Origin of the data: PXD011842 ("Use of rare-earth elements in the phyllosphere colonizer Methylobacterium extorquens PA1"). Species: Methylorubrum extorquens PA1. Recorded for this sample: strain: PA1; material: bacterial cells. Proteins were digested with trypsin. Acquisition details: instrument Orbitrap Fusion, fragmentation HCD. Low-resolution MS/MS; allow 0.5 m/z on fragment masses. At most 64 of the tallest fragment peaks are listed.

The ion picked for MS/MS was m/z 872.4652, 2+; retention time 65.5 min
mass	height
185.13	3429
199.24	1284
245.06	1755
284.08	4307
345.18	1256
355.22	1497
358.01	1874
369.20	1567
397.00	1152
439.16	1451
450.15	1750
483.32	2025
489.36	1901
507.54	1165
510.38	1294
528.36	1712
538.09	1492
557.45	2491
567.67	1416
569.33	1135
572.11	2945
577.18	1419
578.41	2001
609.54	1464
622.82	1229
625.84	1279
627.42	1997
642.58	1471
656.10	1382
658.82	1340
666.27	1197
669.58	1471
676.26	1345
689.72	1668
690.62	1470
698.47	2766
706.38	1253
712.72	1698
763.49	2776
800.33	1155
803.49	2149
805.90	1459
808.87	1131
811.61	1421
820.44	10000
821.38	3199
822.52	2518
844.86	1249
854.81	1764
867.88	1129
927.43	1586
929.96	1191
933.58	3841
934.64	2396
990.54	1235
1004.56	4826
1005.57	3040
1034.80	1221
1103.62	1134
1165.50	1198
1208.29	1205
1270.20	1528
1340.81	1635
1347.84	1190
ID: ALVIEDVAIGGQAGTSSR
Confidence: 99%
Modifications: none
Elemental formula: C73H126N22O27
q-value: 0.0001
Observed mass: 1742.916 Da
Fragment ions: 450.15 = y4, 507.54 = y5, 578.41 = y6, 706.38 = y7, 763.49 = y8, 820.44 = y9, 933.58 = y10, 1004.56 = y11, 1103.62 = y12, 1347.84 = y14, 185.13 = b2, 284.08 = b3, 811.61 = b8, 489.36 = y5-H2O, 803.49 = y9-NH3, 369.20 = a4, 821.38 = y9 M+1, 934.64 = y10 M+1, 1005.57 = y11 M+1